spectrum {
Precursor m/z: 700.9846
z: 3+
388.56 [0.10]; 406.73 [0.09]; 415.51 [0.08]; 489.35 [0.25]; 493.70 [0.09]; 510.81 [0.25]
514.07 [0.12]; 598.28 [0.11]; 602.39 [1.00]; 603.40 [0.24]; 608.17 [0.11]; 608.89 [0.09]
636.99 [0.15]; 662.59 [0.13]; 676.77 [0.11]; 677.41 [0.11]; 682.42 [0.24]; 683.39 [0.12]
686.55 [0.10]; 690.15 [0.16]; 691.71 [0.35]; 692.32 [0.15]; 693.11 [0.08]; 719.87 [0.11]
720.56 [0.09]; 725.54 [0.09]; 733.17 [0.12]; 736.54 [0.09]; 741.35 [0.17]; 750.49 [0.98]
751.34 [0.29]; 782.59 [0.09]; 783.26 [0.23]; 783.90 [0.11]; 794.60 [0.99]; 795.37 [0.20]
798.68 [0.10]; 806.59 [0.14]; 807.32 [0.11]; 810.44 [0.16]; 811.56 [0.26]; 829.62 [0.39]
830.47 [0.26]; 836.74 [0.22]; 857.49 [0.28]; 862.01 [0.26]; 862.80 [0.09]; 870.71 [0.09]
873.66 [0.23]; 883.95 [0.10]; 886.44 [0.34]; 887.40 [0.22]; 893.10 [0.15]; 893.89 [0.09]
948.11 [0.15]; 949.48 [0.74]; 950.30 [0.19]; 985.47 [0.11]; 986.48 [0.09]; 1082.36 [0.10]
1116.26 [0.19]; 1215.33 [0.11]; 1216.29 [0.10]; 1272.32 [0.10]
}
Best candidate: GC(+45.99)C(+45.99)SAC(+45.99)DKPIVGQVITALGK (prob. 0.99)
Modifications: methylthio (MMTS) blocking on C2, methylthio (MMTS) blocking on C3 and methylthio (MMTS) blocking on C6 | Matched intensity: 61% | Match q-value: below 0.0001 | Source protein: LIM zinc-binding domain-containing protein (BEMITA_LOCUS429, A0A9N9ZWE0) | Position in protein: 174-193 | Taxon: Bemisia tabaci
What each peak is: 489.35 -> y5, 602.39 -> y6, 829.62 -> y8, 415.51 -> y8^2+, 886.44 -> y9, 985.47 -> y10, 598.28 -> y12^2+, 662.59 -> y13^2+, 719.87 -> y14^2+, 794.60 -> y15^2+, 873.66 -> y17^2+, 948.11 -> y18^2+, 514.07 -> b5, 1116.26 -> b10, 1215.33 -> b11, 608.17 -> b11^2+, 1272.32 -> b12, 636.99 -> b12^2+, 750.49 -> b14^2+, 857.49 -> b16^2+, 893.10 -> b17^2+, 949.48 -> b18^2+, 691.71 -> b13-H2O^2+, 603.40 -> y6 isotope, 830.47 -> y8 isotope, 887.40 -> y9 isotope, 1216.29 -> b11 isotope

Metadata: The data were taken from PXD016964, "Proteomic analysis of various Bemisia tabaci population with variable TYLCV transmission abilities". Sample organism: Bemisia tabaci. Conditions of this sample: material: whole adult insects; medium: cotton seedlings. Protease: trypsin. Acquisition instrument: LTQ Orbitrap Velos. Expect fragment mass errors of up to 0.5 m/z.